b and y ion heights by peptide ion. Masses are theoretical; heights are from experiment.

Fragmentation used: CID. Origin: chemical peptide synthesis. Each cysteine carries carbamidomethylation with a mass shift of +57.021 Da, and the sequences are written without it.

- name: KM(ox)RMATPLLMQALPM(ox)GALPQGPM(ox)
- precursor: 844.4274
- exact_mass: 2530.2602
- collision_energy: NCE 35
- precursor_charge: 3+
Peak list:
263.106 [20] <y2>;
276.138 [1] <b2>;
282.143 [1] <b4++>;
320.127 [13] <y3>;
368.186 [2] <b6++>;
432.239 [4] <b3>;
448.186 [2] <y4>;
473.254 [3] <b8++>;
545.239 [45] <y5>;
563.279 [4] <b4>;
595.316 [10] <b10++>;
634.316 [5] <b5>;
658.323 [16] <y6>;
659.346 [9] <b11++>;
729.360 [10] <y7>;
735.364 [7] <b6>;
751.406 [72] <b13++>;
786.381 [25] <y8>;
799.933 [14] <b14++>;
832.417 [11] <b7>;
873.450 [4] <b15++>;
933.417 [5] <y9>;
937.480 [15] <b17++>;
945.501 [15] <b8>;
994.022 [100] <b18++>;
1030.470 [41] <y10>;
1042.548 [10] <b19++>;
1058.585 [4] <b9>;
1106.577 [95] <b20++>;
1128.572 [3] <y21++>;
1135.088 [96] <b21++>;
1143.554 [50] <y11>;
1183.614 [18] <b22++>;
1189.625 [4] <b10>;
1214.591 [4] <y12>;
1317.684 [1] <b11>;
1342.649 [6] <y13>;
1388.721 [1] <b12>;
1473.690 [3] <y14>;
1501.805 [1] <b13>;
1796.911 [1] <y17>

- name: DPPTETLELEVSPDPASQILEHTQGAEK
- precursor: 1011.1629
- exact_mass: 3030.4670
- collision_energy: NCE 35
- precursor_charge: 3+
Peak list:
310.140 [1] <b3>;
317.164 [1] <y6++>;
347.193 [1] <y3>;
385.693 [1] <y7++>;
404.214 [2] <y4>;
411.187 [2] <b4>;
450.215 [1] <y8++>;
532.273 [2] <y5>;
540.230 [3] <b5>;
563.299 [1] <y10++>;
627.328 [1] <y11++>;
633.320 [3] <y6>;
641.278 [4] <b6>;
670.844 [2] <y12++>;
706.362 [1] <y13++>;
754.362 [30] <b7>;
754.889 [30] <y14++>;
770.379 [4] <y7>;
812.402 [4] <y15++>;
860.929 [100] <y16++>;
883.404 [19] <b8>;
899.422 [4] <y8>;
904.445 [96] <y17++>;
953.979 [51] <y18++>;
996.488 [22] <b9>;
1012.506 [1] <y9>;
1018.500 [4] <y19++>;
1075.042 [38] <y20++>;
1125.531 [21] <b10>;
1125.590 [21] <y10>;
1139.563 [43] <y21++>;
1196.106 [21] <y22++>;
1200.084 [3] <b22++>;
1224.599 [22] <b11>;
1246.629 [22] <y23++>;
1250.608 [2] <b23++>;
1253.648 [2] <y11>;
1311.151 [6] <y24++>;
1311.631 [28] <b12>;
1314.637 [3] <b24++>;
1340.680 [2] <y12>;
1361.675 [2] <y25++>;
1378.667 [2] <b26++>;
1408.684 [1] <b13>;
1410.201 [31] <y26++>;
1458.727 [1] <y27++>;
1508.770 [6] <y14>;
1523.711 [1] <b14>;
1620.764 [1] <b15>;
1623.797 [1] <y15>;
1691.801 [1] <b16>;
1720.850 [1] <y16>;
1778.833 [1] <b17>;
1807.882 [1] <y17>;
1906.892 [1] <b18>;
1906.950 [1] <y18>

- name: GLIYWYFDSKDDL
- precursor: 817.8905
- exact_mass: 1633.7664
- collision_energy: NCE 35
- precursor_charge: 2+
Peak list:
247.129 [4] <y2>;
284.197 [14] <b3>;
362.156 [6] <y3>;
420.193 [1] <y7++>;
447.260 [15] <b4>;
490.251 [15] <y4>;
577.283 [29] <y5>;
594.764 [1] <y9++>;
633.340 [45] <b5>;
637.316 [5] <b10++>;
676.296 [9] <y10++>;
692.310 [38] <y6>;
694.830 [7] <b11++>;
732.838 [13] <y11++>;
752.343 [100] <b12++>;
789.380 [2] <y12++>;
796.403 [48] <b6>;
839.378 [58] <y7>;
943.471 [31] <b7>;
1002.441 [85] <y8>;
1058.498 [28] <b8>;
1145.530 [19] <b9>;
1188.521 [56] <y9>;
1273.625 [31] <b10>;
1351.584 [38] <y10>;
1388.652 [22] <b11>;
1464.668 [3] <y11>;
1503.679 [15] <b12>

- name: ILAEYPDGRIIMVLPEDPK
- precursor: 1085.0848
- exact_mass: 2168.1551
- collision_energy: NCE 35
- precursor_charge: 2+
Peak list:
298.213 [1] <b3>;
359.193 [2] <y3>;
427.255 [3] <b4>;
488.235 [1] <y4>;
508.264 [1] <b9++>;
521.286 [1] <y9++>;
564.806 [1] <b10++>;
577.828 [1] <y10++>;
585.288 [21] <y5>;
590.318 [2] <b5>;
621.348 [1] <b11++>;
655.879 [1] <y11++>;
684.389 [1] <y12++>;
687.371 [1] <b6>;
698.372 [12] <y6>;
736.403 [1] <b13++>;
790.429 [1] <y14++>;
792.945 [1] <b14++>;
797.440 [4] <y7>;
802.398 [4] <b7>;
841.471 [1] <b15++>;
859.420 [1] <b8>;
871.961 [15] <y15++>;
928.481 [6] <y8>;
936.482 [3] <y16++>;
963.506 [5] <b17++>;
972.001 [5] <y17++>;
1012.032 [1] <b18++>;
1015.521 [4] <b9>;
1028.543 [2] <y18++>;
1041.565 [4] <y9>;
1128.605 [1] <b10>;
1154.649 [1] <y10>;
1241.689 [8] <b11>;
1310.750 [1] <y11>;
1367.771 [14] <y12>;
1372.729 [6] <b12>;
1471.798 [25] <b13>;
1482.798 [1] <y13>;
1579.851 [6] <y14>;
1584.882 [46] <b14>;
1681.935 [1] <b15>;
1742.915 [1] <y15>;
1810.977 [4] <b16>;
1871.957 [1] <y16>;
1926.004 [100] <b17>

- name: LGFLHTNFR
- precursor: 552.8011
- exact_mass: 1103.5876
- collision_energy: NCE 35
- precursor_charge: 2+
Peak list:
171.113 [1] <b2>;
175.119 [5] <y1>;
269.143 [1] <y4++>;
318.181 [27] <b3>;
322.187 [4] <y2>;
335.190 [1] <b6++>;
337.672 [22] <y5++>;
392.211 [1] <b7++>;
394.214 [15] <y6++>;
431.265 [100] <b4>;
436.230 [17] <y3>;
467.748 [38] <y7++>;
496.259 [43] <y8++>;
537.278 [62] <y4>;
568.324 [22] <b5>;
669.372 [9] <b6>;
674.337 [96] <y5>;
783.415 [4] <b7>;
787.421 [19] <y6>;
930.483 [7] <b8>;
934.489 [4] <y7>;
991.511 [1] <y8>

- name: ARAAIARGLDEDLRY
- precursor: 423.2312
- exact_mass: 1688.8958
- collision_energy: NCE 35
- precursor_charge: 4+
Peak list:
150.095 [1] <b3++>;
182.081 [14] <y1>;
185.614 [2] <b4++>;
226.137 [5] <y3++>;
228.146 [21] <b2>;
237.486 [1] <b7+++>;
242.156 [11] <b5++>;
256.493 [1] <b8+++>;
277.674 [6] <b6++>;
283.650 [17] <y4++>;
294.187 [1] <b9+++>;
299.183 [1] <b3>;
332.530 [9] <b10+++>;
338.182 [26] <y2>;
348.172 [3] <y5++>;
355.725 [15] <b7++>;
370.220 [18] <b4>;
375.544 [29] <b11+++>;
379.528 [3] <y9+++>;
384.235 [4] <b8++>;
403.207 [3] <y10+++>;
405.685 [6] <y6++>;
413.886 [4] <b12+++>;
440.777 [49] <b9++>;
440.902 [49] <y11+++>;
451.266 [47] <y3>;
451.581 [47] <b13+++>;
462.227 [1] <y7++>;
483.304 [5] <b5>;
488.260 [3] <y13+++>;
490.738 [1] <y8++>;
498.291 [100] <b10++>;
503.615 [24] <b14+++>;
540.294 [1] <y14+++>;
554.341 [5] <b6>;
562.812 [35] <b11++>;
566.293 [32] <y4>;
604.307 [6] <y10++>;
620.326 [23] <b12++>;
660.849 [1] <y11++>;
695.336 [2] <y5>;
696.367 [1] <y12++>;
710.442 [1] <b7>;
767.464 [1] <b8>;
810.363 [1] <y6>;
880.548 [1] <b9>

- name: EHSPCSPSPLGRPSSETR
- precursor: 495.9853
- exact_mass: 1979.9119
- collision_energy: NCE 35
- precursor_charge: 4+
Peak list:
175.119 [1] <y1>;
203.108 [1] <y3++>;
226.100 [1] <b4++>;
246.624 [1] <y4++>;
267.109 [3] <b2>;
276.167 [4] <y2>;
278.147 [1] <y7+++>;
290.140 [1] <y5++>;
297.154 [1] <y8+++>;
306.116 [3] <b5++>;
334.849 [1] <y9+++>;
354.141 [2] <b3>;
367.200 [86] <y10+++>;
396.211 [3] <y11+++>;
398.158 [5] <b7++>;
405.209 [1] <y3>;
416.717 [1] <y7++>;
428.562 [100] <y12+++>;
445.228 [10] <y8++>;
457.572 [12] <y13+++>;
468.223 [2] <b13+++>;
490.201 [1] <b9++>;
497.233 [1] <b14+++>;
501.770 [5] <y9++>;
510.916 [1] <y14+++>;
526.244 [1] <b15+++>;
543.267 [2] <y15+++>;
546.743 [3] <b10++>;
550.296 [70] <y10++>;
569.258 [1] <b16+++>;
572.277 [4] <y16+++>;
575.253 [1] <b11++>;
579.273 [1] <y5>;
593.812 [13] <y11++>;
611.224 [4] <b5>;
642.339 [59] <y12++>;
653.304 [1] <b12++>;
685.855 [9] <y13++>;
698.256 [21] <b6>;
745.346 [1] <b14++>;
795.309 [1] <b7>;
832.427 [1] <y7>;
853.384 [1] <b16++>;
882.341 [11] <b8>;
889.449 [1] <y8>

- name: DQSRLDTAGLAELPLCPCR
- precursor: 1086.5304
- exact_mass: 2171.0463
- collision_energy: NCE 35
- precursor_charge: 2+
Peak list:
331.125 [1] <b3>;
335.150 [1] <y2>;
432.202 [2] <y3>;
487.226 [2] <b4>;
529.267 [1] <b10++>;
558.270 [1] <y9++>;
592.233 [2] <y4>;
600.310 [9] <b5>;
629.307 [2] <b12++>;
643.323 [2] <y11++>;
705.317 [1] <y5>;
715.337 [25] <b6>;
729.366 [1] <y13++>;
734.376 [1] <b14++>;
802.370 [13] <y6>;
816.385 [1] <b7>;
843.421 [1] <y15++>;
887.422 [2] <b8>;
915.454 [27] <y7>;
919.459 [1] <b17++>;
921.472 [2] <y16++>;
944.443 [2] <b9>;
964.988 [6] <y17++>;
999.475 [3] <b18++>;
1029.017 [100] <y18++>;
1044.496 [5] <y8>;
1057.527 [4] <b10>;
1115.534 [5] <y9>;
1128.564 [3] <b11>;
1228.618 [2] <y10>;
1257.607 [20] <b12>;
1285.639 [6] <y11>;
1356.676 [5] <y12>;
1370.691 [9] <b13>;
1457.724 [44] <y13>;
1467.744 [1] <b14>;
1572.751 [4] <y14>;
1580.828 [2] <b15>;
1685.835 [4] <y15>;
1740.859 [3] <b16>;
1837.911 [1] <b17>;
1841.936 [1] <y16>;
1997.942 [1] <b18>

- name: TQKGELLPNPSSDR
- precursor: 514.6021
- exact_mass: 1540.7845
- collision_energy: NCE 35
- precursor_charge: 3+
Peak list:
175.119 [2] <y1>;
189.093 [1] <y3++>;
208.119 [1] <b4++>;
230.114 [1] <b2>;
281.135 [6] <y5++>;
290.146 [1] <y2>;
329.182 [1] <b6++>;
338.156 [1] <y6++>;
358.208 [1] <b3>;
377.178 [4] <y3>;
385.724 [11] <b7++>;
386.683 [100] <y7++>;
415.230 [1] <b4>;
434.250 [2] <b8++>;
443.225 [5] <y8++>;
464.210 [1] <y4>;
491.272 [11] <b9++>;
499.767 [5] <y9++>;
544.273 [1] <b5>;
561.263 [17] <y5>;
564.288 [1] <y10++>;
583.314 [1] <b11++>;
592.799 [1] <y11++>;
626.830 [1] <b12++>;
657.357 [5] <b6>;
675.306 [2] <y6>;
684.344 [1] <b13++>;
720.876 [1] <y13++>;
770.441 [41] <b7>;
772.358 [15] <y7>;
867.493 [1] <b8>;
885.442 [1] <y8>;
981.536 [2] <b9>

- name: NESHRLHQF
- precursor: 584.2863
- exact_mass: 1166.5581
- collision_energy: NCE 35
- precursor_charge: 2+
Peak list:
166.086 [1] <y1>;
244.093 [4] <b2>;
294.145 [8] <y2>;
431.204 [17] <y3>;
437.718 [31] <b7++>;
462.744 [48] <y7++>;
501.747 [100] <b8++>;
527.265 [7] <y8++>;
544.288 [14] <y4>;
624.285 [11] <b5>;
700.389 [9] <y5>;
737.369 [23] <b6>;
837.448 [4] <y6>;
874.428 [42] <b7>;
924.480 [12] <y7>;
1053.522 [2] <y8>

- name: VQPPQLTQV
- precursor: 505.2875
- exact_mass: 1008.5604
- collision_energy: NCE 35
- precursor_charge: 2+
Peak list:
228.134 [37] <b2>;
246.145 [19] <y2>;
325.187 [3] <b3>;
347.193 [69] <y3>;
422.240 [4] <b4>;
460.277 [34] <y4>;
550.298 [35] <b5>;
588.335 [2] <y5>;
663.382 [100] <b6>;
685.388 [3] <y6>;
764.430 [49] <b7>;
782.441 [34] <y7>;
892.489 [42] <b8>;
910.499 [1] <y8>